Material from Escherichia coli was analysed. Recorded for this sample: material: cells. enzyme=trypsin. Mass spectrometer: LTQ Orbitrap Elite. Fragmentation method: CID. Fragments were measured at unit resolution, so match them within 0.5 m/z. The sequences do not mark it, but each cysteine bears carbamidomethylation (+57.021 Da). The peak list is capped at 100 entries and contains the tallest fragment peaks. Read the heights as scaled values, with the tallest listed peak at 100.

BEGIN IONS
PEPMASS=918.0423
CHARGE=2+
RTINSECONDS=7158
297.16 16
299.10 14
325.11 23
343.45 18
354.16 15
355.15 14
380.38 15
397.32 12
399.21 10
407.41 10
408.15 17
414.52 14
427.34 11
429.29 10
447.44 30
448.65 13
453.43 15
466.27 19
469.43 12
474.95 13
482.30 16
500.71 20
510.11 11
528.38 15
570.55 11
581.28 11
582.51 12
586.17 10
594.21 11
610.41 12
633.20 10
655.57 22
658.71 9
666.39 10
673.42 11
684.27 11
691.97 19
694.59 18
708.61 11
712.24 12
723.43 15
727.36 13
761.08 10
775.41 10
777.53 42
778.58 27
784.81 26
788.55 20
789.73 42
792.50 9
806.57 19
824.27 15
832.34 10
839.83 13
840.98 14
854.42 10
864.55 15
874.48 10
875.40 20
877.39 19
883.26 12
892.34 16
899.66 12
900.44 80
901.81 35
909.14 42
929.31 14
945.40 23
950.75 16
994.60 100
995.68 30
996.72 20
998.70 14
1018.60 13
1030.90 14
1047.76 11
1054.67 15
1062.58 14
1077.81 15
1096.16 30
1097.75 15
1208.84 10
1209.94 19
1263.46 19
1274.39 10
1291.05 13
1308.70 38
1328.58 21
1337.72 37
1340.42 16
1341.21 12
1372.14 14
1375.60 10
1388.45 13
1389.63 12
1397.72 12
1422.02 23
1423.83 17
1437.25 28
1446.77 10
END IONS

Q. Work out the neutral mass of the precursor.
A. First m/z − 1.00728, then × 2: 1834.070 Da.

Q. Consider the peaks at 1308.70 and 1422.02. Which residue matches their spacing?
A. The spacing of 113.32 matches leucine or isoleucine (L/I), whose residue mass is 113.08.

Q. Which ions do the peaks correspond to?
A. [(414.52, "y4"), (655.57, "y6 +KL"), (784.81, "y7 +E"), (994.60, "y9 +PL"), (1096.16, "y10 +T"), (1208.84, "y11 +L"), (1337.72, "y12 +E"), (399.21, "b5"), (1308.70, "b13"), (1422.02, "b14 +L"), (610.41, "b7-NH3"), (723.43, "b8-NH3"), (909.14, "p-H2O++"), (995.68, "y9 isotope")]

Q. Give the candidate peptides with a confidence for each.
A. GNAVGVELTPLEKLPIGK (prob. 0.99)

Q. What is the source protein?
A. 1-deoxy-D-xylulose-5-phosphate synthase (dxs, Q8XE76), residues 479 to 496.

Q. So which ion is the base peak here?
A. m/z 994.60 is y9: the last 9 residues (PLEKLPIGK), charge 1+.